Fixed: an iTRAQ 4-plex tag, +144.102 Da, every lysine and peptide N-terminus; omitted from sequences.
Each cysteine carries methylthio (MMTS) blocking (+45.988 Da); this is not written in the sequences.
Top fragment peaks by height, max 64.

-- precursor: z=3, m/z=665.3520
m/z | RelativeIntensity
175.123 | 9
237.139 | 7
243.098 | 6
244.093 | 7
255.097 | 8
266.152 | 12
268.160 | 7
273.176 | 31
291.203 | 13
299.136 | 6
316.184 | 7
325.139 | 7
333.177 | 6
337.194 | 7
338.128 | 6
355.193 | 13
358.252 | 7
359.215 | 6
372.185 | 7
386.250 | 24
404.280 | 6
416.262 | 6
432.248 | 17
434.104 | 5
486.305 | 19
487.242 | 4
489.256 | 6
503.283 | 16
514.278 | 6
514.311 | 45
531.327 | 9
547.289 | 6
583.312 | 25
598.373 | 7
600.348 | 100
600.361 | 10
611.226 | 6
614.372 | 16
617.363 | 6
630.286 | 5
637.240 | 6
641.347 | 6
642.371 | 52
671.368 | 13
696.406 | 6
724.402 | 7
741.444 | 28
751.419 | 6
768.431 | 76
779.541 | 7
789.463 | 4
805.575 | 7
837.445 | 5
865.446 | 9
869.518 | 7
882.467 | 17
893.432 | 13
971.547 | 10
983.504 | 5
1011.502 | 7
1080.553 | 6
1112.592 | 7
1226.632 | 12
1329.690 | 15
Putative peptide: QIQQVQNENPAPAVSAR (0.99)
Mass error: -6.1 ppm
Explained intensity: 54%
Bond coverage: 8 of 16
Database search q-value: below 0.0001
From protein: DUF4124 domain-containing protein (DN052_05905, A0A2W1KT93)
Location: 170-186
Organism: Acidithiobacillus ferrooxidans
Identified fragments: int NE at 244.093, int PAP at 266.152, a2 at 358.252, b2 at 386.250, b3 at 514.311, y6-NH3 at 583.312, y6 at 600.348, a4 at 614.372, b4 at 642.371, b5-NH3 at 724.402, b5 at 741.444, y8-NH3 at 751.419, y8 at 768.431, y9-NH3 at 865.446, y9 at 882.467, y10 at 1011.502, b8 at 1112.592, b9 at 1226.632

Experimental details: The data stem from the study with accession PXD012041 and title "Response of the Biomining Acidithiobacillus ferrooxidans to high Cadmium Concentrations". Sample source (organism): Acidithiobacillus ferrooxidans ATCC 53993. Cells washed, sonicated; proteins precipitated, reduced (TCEP), alkylated (MMTS), trypsin-digested, iTRAQ 4-plex labelled (114 control, 115 adapted 100 mM CdSO4, 116 75 mM CdSO4 shock), pooled; nanoLC C18 250 min gradient, TripleTOF 5600 IDA. The sample: strain: ATCC 53993; material: cells; itraq mix: control (114), adapted to 100 mM CdSO4 (115), 60 min shock in 75 mM CdSO4 (116). The enzyme used for digestion was trypsin. Data were collected on TripleTOF 5600.